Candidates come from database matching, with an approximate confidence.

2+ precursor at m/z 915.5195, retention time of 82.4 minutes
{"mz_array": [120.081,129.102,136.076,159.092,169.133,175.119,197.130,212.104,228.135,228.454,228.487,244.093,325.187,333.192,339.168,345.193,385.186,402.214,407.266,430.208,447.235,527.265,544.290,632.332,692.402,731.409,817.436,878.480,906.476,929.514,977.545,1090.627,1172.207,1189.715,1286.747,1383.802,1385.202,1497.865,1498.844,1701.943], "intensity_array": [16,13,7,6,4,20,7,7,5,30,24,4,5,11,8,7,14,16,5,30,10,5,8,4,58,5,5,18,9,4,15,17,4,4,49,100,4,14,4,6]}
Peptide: KGFNPPVLVFVQSIER, 0.99
Formula: C86H136N22O22
Calculated monoisotopic mass: 1829.0200 Da
Error: +2.5 ppm
Explained intensity: 71%
Backbone bonds with an ion: 10 of 15
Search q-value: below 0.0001
From protein: Probable ATP-dependent RNA helicase DDX52 (DDX52, Q9Y2R4)
Protein positions: 409-424
Peaks accounted for:
- y1, 175.119
- y5, 632.332
- y6, 731.409
- y7, 878.480
- y8, 977.545
- y9, 1090.627
- y11, 1286.747
- y12, 1383.802
- y12++, 692.402
- y13, 1497.865
- y15, 1701.943
- b3, 333.192
- b4, 447.235
- b5, 544.290
- b4-NH3, 430.208
- b5-NH3, 527.265
- int. PV-CO, 169.133
- int. PV, 197.130
- int. NP, 212.104
- int. VQ, 228.135
- int. PPVL, 407.266
- Imm-F, 120.081

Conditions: Sample source (organism): Homo sapiens. Conditions of this sample: strain: HEK-293T; material: nuclear extract; extract: mNeonGreen-Trap immunoprecipitation. The digest was prepared with trypsin. Instrument used: Orbitrap Exploris 480. Fragmentation used: HCD.